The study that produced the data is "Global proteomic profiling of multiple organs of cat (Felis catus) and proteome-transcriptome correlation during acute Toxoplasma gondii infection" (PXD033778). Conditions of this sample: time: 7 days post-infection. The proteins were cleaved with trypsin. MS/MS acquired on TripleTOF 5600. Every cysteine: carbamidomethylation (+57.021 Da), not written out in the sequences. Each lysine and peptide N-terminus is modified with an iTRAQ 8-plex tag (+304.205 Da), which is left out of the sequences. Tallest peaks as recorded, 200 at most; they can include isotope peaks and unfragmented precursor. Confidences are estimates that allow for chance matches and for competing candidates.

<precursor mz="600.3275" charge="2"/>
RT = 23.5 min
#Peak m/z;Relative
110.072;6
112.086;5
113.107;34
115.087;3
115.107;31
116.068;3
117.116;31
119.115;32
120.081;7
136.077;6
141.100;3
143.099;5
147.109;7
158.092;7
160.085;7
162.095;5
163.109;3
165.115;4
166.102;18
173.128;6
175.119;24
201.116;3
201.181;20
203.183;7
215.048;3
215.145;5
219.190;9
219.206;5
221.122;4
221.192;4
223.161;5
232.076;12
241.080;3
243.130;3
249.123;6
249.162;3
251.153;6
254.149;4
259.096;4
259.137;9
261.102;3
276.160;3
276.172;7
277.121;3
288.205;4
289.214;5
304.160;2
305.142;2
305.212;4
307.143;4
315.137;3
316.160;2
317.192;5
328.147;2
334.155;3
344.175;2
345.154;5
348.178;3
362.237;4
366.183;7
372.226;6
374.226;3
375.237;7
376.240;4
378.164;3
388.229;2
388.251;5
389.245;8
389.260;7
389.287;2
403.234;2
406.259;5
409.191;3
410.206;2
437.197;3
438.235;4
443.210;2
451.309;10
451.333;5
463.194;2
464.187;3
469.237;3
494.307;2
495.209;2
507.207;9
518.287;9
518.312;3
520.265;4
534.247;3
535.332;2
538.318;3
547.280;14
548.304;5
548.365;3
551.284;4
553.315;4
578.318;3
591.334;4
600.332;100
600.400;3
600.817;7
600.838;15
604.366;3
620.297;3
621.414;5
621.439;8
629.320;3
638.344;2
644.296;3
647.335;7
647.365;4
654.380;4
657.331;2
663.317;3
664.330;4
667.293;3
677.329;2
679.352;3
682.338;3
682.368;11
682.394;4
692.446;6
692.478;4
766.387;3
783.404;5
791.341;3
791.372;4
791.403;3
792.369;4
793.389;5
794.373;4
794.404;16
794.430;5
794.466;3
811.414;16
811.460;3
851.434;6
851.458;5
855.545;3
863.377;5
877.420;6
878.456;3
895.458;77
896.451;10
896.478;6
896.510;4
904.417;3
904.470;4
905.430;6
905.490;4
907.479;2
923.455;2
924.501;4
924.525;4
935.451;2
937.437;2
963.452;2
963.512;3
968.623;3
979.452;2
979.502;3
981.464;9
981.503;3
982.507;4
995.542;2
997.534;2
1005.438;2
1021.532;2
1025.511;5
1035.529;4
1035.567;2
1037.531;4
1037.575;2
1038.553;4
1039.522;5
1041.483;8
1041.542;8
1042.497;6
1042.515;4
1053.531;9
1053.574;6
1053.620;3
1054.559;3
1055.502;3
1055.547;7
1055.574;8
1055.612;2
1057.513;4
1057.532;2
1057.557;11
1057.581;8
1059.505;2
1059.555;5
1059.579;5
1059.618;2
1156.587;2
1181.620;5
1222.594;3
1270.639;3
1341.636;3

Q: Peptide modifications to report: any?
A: Modifications to report: none.

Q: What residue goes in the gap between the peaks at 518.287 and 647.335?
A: Subtraction gives 129.048, which matches the residue mass of glutamate (E) (129.043).

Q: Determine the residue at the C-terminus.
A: Arginine, symbol R.

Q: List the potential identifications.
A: TFEEITR, probability 99%

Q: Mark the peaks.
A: imm R-NH3 = 112.086; tag reporter = 113.107; tag reporter = 115.107; tag reporter = 117.116; tag reporter = 119.115; y1-NH3 = 158.092; y1 = 175.119; y2-NH3 = 259.137; y2 = 276.172; whole tag = 305.212; y3-NH3 = 372.226; y3 = 389.245; b1 = 406.259; y4 = 518.287; p-H2O 2+ = 591.334; p 2+ = 600.332; p 2+ isotope = 600.838; y5-H2O = 629.320; y5 = 647.335; a3 = 654.380; b3 = 682.368; b4-H2O = 793.389; y6 = 794.404; b4 = 811.414; b5 = 924.501

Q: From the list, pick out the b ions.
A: b1, b3, b4 and b5.

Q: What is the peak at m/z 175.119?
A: At m/z 175.119: y1, corresponding to the last residue (R), charge 1+.

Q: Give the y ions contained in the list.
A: y1, y2, y3, y4, y5 and y6.

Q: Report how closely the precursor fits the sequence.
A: Theory gives m/z 600.3323; the error is then -8.0 ppm.